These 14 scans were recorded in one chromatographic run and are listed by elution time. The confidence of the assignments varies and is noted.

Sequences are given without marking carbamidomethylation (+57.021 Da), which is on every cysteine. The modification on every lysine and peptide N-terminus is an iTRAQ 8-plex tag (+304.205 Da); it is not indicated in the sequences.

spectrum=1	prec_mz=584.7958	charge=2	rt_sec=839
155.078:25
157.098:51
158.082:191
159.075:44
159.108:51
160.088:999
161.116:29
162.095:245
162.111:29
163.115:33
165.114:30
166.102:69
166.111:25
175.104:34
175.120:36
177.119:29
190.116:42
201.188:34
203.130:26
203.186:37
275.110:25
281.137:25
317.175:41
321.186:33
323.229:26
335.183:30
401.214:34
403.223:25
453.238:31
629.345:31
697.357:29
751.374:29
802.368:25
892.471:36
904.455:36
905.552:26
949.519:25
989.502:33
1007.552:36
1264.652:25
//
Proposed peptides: unknown

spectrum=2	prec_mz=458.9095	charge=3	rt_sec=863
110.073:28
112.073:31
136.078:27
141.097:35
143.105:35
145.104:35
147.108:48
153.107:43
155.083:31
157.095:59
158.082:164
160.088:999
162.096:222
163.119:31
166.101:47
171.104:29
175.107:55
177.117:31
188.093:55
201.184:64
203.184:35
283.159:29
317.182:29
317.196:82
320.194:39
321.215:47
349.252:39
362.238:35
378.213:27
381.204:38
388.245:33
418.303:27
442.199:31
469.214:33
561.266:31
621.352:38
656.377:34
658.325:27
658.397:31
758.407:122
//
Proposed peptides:
  LSDPPEEAGR: possible, 40%
Peak identities:
b1	418.30
y5	561.27
y6	658.33

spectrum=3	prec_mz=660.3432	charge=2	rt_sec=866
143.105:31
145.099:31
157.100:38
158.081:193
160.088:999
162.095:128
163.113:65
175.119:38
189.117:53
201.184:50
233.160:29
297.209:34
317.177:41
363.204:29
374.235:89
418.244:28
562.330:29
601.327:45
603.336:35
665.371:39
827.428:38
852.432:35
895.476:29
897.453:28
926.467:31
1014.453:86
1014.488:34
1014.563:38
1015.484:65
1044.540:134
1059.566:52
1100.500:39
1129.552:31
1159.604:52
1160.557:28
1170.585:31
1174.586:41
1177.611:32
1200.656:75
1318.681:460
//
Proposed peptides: no peptide assigned

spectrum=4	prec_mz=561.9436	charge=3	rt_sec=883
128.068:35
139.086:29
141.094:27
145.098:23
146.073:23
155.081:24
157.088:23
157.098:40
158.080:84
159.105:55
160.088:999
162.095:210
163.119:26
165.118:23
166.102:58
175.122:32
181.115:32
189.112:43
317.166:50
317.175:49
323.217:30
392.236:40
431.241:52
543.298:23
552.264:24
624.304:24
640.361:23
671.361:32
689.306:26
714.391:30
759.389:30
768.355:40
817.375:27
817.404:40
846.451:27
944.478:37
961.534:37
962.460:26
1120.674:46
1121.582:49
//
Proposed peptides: not identified

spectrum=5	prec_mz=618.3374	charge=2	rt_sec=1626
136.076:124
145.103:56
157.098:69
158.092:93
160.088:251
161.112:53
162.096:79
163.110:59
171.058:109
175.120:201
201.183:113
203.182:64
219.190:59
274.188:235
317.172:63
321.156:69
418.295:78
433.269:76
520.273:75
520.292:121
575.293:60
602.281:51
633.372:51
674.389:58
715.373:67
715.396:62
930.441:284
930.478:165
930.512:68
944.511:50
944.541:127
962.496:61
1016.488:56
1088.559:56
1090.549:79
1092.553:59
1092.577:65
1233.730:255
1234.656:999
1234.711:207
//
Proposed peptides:
  QLDWDVR: likely, 70%
Peak identities:
y1-NH3	158.09
y1	175.12
y2	274.19
b1	433.27
y4	575.29
b5	962.50

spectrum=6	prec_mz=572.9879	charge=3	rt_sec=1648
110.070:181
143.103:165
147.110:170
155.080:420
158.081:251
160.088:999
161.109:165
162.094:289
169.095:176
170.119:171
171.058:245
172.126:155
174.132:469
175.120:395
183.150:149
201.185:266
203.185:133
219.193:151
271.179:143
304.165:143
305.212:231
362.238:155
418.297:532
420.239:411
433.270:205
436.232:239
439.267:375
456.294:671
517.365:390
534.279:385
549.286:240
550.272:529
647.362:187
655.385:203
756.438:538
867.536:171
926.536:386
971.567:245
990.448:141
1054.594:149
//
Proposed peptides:
  LVPLNQESVEER: possible, 55%
Peak identities:
y1	175.12
y2	304.17
cleaved tag	305.21
b1	418.30
b2	517.37
y8	990.45

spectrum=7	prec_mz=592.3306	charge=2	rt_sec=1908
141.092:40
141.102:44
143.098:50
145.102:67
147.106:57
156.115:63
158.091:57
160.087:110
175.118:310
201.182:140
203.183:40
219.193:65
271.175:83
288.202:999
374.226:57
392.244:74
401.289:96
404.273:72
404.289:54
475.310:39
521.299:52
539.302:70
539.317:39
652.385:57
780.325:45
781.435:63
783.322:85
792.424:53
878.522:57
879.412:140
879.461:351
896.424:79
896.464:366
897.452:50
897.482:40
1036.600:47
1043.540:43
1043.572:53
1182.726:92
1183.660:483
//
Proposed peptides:
  SFLEDIR: probable, 90%
Calculated mass: 1182.6551 Da | Intensity explained: 54% | Protein match: 6-phosphogluconate dehydrogenase, decarboxylating (Pgd, Q9DCD0) | Residues the ladder does not order: L3-E4
Peak identities:
y1-NH3	158.09
y1	175.12
y2-NH3	271.18
y2	288.20
b1	392.24
b2-H2O	521.30
b2	539.32
b4	781.44
y6	792.42
b5	896.46
parent	1183.66

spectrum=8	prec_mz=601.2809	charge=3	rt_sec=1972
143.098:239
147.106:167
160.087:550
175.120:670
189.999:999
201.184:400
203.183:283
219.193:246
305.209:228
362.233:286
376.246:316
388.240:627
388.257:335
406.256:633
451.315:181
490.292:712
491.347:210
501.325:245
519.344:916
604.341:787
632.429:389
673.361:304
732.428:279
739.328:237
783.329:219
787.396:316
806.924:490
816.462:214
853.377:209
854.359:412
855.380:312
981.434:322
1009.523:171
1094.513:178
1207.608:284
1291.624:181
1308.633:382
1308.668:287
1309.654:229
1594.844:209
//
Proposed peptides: unassigned

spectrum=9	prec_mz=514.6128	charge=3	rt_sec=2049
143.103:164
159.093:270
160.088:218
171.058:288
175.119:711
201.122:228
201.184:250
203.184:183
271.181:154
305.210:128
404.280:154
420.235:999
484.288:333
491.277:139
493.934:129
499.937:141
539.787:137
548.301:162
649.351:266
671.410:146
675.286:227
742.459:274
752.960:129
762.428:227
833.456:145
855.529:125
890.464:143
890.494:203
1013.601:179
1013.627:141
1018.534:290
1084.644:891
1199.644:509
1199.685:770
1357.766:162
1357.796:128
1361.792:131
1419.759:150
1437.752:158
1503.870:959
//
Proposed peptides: unknown

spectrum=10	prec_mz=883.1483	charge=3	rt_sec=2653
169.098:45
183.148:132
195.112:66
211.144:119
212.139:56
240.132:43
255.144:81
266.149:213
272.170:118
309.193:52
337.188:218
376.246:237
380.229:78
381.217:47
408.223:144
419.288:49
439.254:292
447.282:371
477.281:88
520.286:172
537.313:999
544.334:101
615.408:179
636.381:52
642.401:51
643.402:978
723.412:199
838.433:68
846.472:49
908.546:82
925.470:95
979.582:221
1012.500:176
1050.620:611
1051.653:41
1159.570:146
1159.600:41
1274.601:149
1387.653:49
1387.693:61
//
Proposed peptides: none found

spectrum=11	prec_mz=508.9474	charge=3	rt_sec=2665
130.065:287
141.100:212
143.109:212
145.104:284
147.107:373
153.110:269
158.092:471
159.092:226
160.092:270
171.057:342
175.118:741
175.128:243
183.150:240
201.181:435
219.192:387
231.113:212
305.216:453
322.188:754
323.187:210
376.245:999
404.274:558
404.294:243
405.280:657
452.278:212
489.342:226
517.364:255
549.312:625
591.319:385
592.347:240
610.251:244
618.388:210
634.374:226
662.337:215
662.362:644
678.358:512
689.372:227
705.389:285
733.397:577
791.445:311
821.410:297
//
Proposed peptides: unknown

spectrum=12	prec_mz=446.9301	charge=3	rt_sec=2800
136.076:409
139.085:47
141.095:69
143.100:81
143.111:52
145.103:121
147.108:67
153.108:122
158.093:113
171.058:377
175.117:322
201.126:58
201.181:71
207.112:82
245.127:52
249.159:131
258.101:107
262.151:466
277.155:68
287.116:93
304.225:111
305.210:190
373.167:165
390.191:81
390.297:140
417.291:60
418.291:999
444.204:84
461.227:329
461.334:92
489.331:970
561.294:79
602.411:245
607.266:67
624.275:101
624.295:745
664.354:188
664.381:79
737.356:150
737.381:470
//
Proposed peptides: unidentified

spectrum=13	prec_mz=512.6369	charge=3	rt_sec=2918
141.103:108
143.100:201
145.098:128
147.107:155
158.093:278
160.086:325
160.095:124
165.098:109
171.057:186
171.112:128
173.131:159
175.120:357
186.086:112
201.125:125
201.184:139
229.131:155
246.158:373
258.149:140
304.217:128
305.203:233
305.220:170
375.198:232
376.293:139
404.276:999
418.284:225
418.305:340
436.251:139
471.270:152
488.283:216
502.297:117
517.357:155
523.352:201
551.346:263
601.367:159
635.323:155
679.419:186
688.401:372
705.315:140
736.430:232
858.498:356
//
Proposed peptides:
  VIVVWFQNAR: unlikely, 35%
Peak identities:
y1-NH3	158.09
y1	175.12
y2-NH3	229.13
y2	246.16
a1	376.29
b1	404.28
b2	517.36
y5	635.32
Another precursor seems to contribute: VFQGLSLLEAR [z=3] - y3 375.20, y4 488.28, b2 551.35, y5 601.37, b4 736.43, y8 858.50

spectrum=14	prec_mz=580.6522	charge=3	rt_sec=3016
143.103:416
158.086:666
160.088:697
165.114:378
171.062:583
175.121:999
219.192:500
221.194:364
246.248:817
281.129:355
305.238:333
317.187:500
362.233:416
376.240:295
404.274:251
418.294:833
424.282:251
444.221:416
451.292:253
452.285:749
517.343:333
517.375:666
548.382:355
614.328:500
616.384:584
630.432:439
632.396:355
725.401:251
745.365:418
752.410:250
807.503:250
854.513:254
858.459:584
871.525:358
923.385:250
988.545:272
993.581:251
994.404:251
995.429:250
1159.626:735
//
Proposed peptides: not identified

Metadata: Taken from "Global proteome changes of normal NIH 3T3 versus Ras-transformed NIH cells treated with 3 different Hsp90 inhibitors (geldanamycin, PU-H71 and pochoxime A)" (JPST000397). Derived from Mus musculus. The sample: material: cultured fibroblast cells; time: 24 h treatment; medium: DMEM with 10% fetal bovine serum; mixed in run: normal NIH-3T3 and Ras-transformed NIH-3T3 cells treated with vehicle (DMSO), geldanamycin, PU-H71 or pochoxime A. Digestion: trypsin. For these measurements the instrument was TripleTOF 5600.